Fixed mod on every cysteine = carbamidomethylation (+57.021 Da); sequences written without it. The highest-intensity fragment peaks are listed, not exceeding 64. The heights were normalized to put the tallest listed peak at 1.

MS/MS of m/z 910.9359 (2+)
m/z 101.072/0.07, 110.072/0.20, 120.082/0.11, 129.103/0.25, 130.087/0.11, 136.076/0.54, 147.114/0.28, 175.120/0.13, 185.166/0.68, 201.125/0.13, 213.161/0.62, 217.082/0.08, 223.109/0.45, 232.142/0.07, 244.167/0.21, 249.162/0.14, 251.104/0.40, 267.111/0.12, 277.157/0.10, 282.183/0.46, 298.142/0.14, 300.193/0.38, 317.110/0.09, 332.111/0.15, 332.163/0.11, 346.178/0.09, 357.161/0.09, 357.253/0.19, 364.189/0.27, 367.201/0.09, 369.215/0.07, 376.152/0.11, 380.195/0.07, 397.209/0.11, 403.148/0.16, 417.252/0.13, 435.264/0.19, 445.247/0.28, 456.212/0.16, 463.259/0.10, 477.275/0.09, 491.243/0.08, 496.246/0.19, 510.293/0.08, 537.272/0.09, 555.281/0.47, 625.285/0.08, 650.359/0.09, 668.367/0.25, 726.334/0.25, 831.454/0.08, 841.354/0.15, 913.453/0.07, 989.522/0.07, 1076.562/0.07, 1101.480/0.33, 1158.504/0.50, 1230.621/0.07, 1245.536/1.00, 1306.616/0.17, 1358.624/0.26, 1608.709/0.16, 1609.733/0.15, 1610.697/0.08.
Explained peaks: none
Candidates, best first: not identified
Precursor neutral mass: 1819.857 Da

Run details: Source species: Candida albicans. The sample: material: isolated mitochondria; extract: FASP trypsin digest. The digesting enzyme was trypsin. MS2 spectra: HCD, acquired on LTQ Orbitrap Elite.